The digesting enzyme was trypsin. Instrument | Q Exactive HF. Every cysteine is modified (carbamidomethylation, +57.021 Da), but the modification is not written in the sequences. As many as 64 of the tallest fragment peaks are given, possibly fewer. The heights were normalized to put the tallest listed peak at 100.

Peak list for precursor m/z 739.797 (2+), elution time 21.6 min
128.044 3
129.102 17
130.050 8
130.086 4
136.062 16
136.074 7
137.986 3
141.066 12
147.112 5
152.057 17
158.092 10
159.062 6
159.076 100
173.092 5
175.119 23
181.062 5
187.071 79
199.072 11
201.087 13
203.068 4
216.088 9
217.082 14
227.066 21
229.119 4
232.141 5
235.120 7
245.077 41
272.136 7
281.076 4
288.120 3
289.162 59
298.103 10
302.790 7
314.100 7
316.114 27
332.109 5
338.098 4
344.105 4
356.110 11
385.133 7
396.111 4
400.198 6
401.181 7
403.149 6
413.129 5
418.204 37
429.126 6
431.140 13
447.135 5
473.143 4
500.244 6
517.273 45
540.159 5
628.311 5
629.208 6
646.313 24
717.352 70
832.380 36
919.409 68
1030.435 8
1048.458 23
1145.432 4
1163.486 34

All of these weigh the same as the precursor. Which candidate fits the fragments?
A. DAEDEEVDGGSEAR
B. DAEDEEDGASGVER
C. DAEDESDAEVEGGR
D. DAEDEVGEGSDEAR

C
Number of matched b and y ions: 7 for A, 7 for B, 14 for C and 7 for D.

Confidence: 0.99
Fragment ions:
m/z 159.076: a(2)
m/z 187.071: b(2)
m/z 717.352: y(7)
m/z 919.409: y(9)
m/z 289.162: y(3)
m/z 517.273: y(5)
m/z 245.077: int(ED)
m/z 418.204: y(4)
m/z 832.380: y(8)
m/z 1163.486: y(11)
m/z 316.114: b(3)
m/z 646.313: y(6)
m/z 1048.458: y(10)
m/z 175.119: y(1)
m/z 227.066: int(ED-H2O)
m/z 217.082: int(ES)
m/z 201.087: int(AE)
m/z 431.140: b(4)
m/z 199.072: int(ES-H2O)
m/z 298.103: b(3)-H2O
m/z 158.092: y(1)-NH3
m/z 1030.435: y(10)-H2O
m/z 401.181: y(4)-NH3
m/z 314.100: int(DES-H2O)
m/z 272.136: y(3)-NH3
m/z 500.244: y(5)-NH3
m/z 400.198: y(4)-H2O
m/z 403.149: a(4)
m/z 629.208: b(6)-H2O
m/z 332.109: int(DES)
m/z 447.135: int(DESD)
m/z 232.141: y(2)
m/z 628.311: y(6)-H2O
m/z 413.129: b(4)-H2O
m/z 173.092: int(AE-CO)
m/z 203.068: int(SD)
m/z 229.119: int(EV)
m/z 288.120: a(3)